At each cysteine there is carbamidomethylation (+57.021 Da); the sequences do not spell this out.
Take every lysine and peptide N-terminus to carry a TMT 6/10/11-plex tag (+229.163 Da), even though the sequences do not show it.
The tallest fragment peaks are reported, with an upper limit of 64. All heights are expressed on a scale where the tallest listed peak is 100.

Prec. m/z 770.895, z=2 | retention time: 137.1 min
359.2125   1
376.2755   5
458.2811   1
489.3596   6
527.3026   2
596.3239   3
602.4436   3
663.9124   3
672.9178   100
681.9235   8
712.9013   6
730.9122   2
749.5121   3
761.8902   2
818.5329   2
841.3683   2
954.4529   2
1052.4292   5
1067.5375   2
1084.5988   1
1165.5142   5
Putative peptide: EVS(ph)S(ph)FILK - very high, 99%
Modified residues: phosphorylation on S3 and phosphorylation on S4
Elemental formula: C59[13C]8H113N11[15N]2O23P2
Calculated monoisotopic mass: 1539.7757 Da
Explained intensity: 25%
Backbone bonds with an ion: 6 of 7
From protein: Pantothenate kinase 2, putative (PF3D7_1437400, Q8IL92)
Protein positions: 618-625
Observed mass: 1539.775 Da
Stretches of unproven order: none
Labelled peaks:
- 359.2125: b(1)
- 376.2755: y(1)
- 458.2811: b(2)
- 489.3596: y(2)
- 527.3026: b(3)-98
- 602.4436: y(3)
- 749.5121: y(4)
- 761.8902: p-18(2+)
- 818.5329: y(5)-98
- 841.3683: b(5)-98
- 954.4529: b(6)-98
- 1052.4292: b(6)
- 1067.5375: b(7)-98
- 1084.5988: y(7)-98
- 1165.5142: b(7)

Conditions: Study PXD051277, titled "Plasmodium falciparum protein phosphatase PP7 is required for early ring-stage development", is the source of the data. Species: Plasmodium falciparum 3D7. The study examines the role of the calcium-dependent phosphatase PP7 in asexual blood-stage Plasmodium falciparum using a rapamycin-inducible DiCre gene disruption line. Schizonts from vehicle (DMSO) and rapamycin-treated PP7-HA:loxP parasites (five replicates each) were pooled into one TMT10plex set for phosphoproteomics, so each run mixes both conditions. Conditions of this sample: strain: 3D7 DiCre PP7-HA:loxP; material: schizonts (saponin-lysed parasite pellet); medium: RPMI 1640 with Albumax II in human erythrocytes; extract: SMOAC phosphopeptide enrichment, basic reversed-phase fractionation; tmt channels: vehicle (DMSO) vs rapamycin-induced PP7 disruption, 5 each; fraction: fraction 4. The proteins had been digested by trypsin. The measurements used Orbitrap Eclipse as the mass spectrometer and CID for fragmentation.